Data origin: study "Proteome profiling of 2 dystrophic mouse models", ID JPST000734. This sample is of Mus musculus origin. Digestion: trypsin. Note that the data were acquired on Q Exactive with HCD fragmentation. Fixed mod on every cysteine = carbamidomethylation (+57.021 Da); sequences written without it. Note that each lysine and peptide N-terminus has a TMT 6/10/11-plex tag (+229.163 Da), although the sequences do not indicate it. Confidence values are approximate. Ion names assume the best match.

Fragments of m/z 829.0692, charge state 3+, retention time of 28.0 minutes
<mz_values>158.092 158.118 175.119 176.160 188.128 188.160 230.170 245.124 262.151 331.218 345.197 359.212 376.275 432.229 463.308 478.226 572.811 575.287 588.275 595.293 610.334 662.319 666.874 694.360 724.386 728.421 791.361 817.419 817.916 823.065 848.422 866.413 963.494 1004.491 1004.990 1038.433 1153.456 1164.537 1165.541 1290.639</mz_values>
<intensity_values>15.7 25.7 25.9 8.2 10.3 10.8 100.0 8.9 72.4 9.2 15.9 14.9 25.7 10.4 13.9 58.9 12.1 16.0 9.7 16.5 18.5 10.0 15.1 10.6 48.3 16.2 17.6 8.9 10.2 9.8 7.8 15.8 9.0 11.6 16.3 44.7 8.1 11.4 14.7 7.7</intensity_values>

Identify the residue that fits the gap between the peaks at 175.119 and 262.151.
Peak-to-peak difference 87.032; matches serine (S), residue mass 87.032.

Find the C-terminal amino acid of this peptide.
Arginine [R].

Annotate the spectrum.
175.119 → y1
262.151 → y2
478.226 → y4
1038.433 → y10
1153.456 → y11
359.212 → b1
575.287 → b3
662.319 → b4
791.361 → b5
610.334 → b7(2+)
666.874 → b8(2+)
724.386 → b9(2+)
817.419 → b11(2+)
1004.491 → b15(2+)
158.092 → y1-NH3
245.124 → y2-NH3
331.218 → a1
823.065 → parent-H2O(3+)
230.170 → intact tag
817.916 → b11(2+) iso1
1004.990 → b15(2+) iso1

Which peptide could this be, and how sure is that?
1. ESESEAKLDGETASDSESR, secure, 99%

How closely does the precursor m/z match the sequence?
Expected m/z 829.0696; deviation -0.5 ppm.

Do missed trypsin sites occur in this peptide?
1, on the C-terminal side of K7.